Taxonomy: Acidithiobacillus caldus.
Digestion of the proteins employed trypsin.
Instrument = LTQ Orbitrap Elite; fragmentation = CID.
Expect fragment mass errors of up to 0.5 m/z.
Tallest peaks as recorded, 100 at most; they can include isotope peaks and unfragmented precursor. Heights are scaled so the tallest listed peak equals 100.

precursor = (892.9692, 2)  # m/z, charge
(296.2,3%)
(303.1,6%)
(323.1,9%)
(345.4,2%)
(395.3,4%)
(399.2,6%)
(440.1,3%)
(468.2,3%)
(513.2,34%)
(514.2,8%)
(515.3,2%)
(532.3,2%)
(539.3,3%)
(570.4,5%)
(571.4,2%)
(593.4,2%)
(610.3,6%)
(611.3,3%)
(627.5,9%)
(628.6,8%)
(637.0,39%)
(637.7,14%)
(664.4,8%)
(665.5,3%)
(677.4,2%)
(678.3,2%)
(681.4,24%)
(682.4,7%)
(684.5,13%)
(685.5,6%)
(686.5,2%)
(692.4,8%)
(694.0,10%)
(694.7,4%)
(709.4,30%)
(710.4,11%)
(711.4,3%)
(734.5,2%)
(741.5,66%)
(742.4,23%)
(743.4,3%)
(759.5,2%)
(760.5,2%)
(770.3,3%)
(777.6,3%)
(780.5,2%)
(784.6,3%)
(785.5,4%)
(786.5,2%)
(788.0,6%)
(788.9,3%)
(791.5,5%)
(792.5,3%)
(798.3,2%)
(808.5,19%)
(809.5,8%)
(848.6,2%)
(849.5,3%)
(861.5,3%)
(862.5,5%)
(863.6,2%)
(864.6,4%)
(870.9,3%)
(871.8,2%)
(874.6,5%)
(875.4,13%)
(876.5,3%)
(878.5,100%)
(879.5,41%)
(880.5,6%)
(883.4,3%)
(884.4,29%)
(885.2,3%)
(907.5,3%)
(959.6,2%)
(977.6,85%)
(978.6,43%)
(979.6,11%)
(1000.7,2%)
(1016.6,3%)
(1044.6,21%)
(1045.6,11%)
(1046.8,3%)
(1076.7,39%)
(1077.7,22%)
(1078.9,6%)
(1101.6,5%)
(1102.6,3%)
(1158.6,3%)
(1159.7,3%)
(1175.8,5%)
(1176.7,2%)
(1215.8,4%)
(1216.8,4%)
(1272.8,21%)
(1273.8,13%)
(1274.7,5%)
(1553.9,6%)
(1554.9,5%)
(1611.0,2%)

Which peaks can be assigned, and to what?
y3+ at 345.4, y5+ at 570.4, y6+ at 627.5, y7+ at 684.5, y8+ at 741.5, y9+ at 878.5, y10+ at 977.6, y11+ at 1076.7, y12+ at 1175.8, y13+ at 1272.8, y13++ at 637.0, y14++ at 694.0, y15++ at 759.5, y16++ at 788.0, b4+ at 399.2, b5+ at 513.2, b6+ at 610.3, b7+ at 709.4, b8+ at 808.5, b9+ at 907.5, b10+ at 1044.6, b11+ at 1101.6, b12+ at 1158.6, b13+ at 1215.8, b16+ at 1553.9, b17+ at 1611.0, y9-NH3+ at 861.5, b6-NH3+ at 593.4, b7-NH3+ at 692.4, b8-NH3+ at 791.5, a7+ at 681.4, a8+ at 780.5, a10+ at 1016.6, parent-H2O++ at 884.4, b5+ iso1 at 514.2, y5+ iso1 at 571.4, b6+ iso1 at 611.3, y7+ iso1 at 685.5, b7+ iso1 at 710.4, y8+ iso1 at 742.4, b8-NH3+ iso1 at 792.5, b8+ iso1 at 809.5, y9+ iso1 at 879.5, y10+ iso1 at 978.6, b10+ iso1 at 1045.6, y11+ iso1 at 1077.7, b11+ iso1 at 1102.6, y12+ iso1 at 1176.7, b13+ iso1 at 1216.8, y13+ iso1 at 1273.8, b16+ iso1 at 1554.9

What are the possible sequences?
(pyro)-QVGMNPVVVHGGGPQIGR 99%

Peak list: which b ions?
b4, b5, b6, b7, b8, b9, b10, b11, b12, b13, b16 and b17.

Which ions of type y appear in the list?
y3, y5, y6, y7, y8, y9, y10, y11, y12, y13, y14, y15 and y16.

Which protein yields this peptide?
Acetylglutamate kinase (argB, A0A1E7YID4), residues 56 to 73.